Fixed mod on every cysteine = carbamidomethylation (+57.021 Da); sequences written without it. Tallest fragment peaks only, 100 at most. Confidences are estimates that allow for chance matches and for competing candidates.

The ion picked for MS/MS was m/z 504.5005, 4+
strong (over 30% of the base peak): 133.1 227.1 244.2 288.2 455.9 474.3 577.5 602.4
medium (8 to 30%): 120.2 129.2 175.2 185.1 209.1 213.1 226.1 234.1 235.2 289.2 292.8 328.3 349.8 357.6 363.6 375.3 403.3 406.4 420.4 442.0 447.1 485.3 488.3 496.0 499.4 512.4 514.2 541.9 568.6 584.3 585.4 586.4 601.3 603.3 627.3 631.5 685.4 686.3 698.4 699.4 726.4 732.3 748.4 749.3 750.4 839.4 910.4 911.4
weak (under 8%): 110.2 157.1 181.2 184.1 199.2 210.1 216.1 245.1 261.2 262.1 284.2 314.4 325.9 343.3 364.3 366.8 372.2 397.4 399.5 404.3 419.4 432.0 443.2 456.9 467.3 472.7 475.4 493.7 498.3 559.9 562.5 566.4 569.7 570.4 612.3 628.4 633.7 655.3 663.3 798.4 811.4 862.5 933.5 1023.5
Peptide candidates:
#1 DQPDPHHAALALM[Oxidation]QADLR (confidence 99%)
Molecular formula: C85H135N27O28S
Monoisotopic mass: 2013.9691 Da
Mass error: +1.9 ppm
Matched intensity: 39%
Ion assignments: y1 (175.2), y2 (288.2), y3 (403.3), y4 (474.3), y5 (602.4), y6 (749.3), y6++ (375.3), y7 (862.5), y8 (933.5), y8++ (467.3), y12++ (663.3), b2 (244.2), b9++ (485.3), b10++ (541.9), b11++ (577.5), b2-H2O (226.1), b2-NH3 (227.1), b13-H2O++ (698.4), a2 (216.1), y13++ or y6-NH3 (732.3), imm(H) (110.2), y3 M+1 (404.3), y4 M+1 (475.4), y5 M+1 (603.3), y6 M+1 (750.4)

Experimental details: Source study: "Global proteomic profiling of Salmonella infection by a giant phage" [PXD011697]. Material from Salmonella phage SPN3US was analysed. The protein sample was treated with trypsin for digestion. Instrument for these spectra: Orbitrap Fusion Lumos. Fragment tolerance: 0.5 m/z.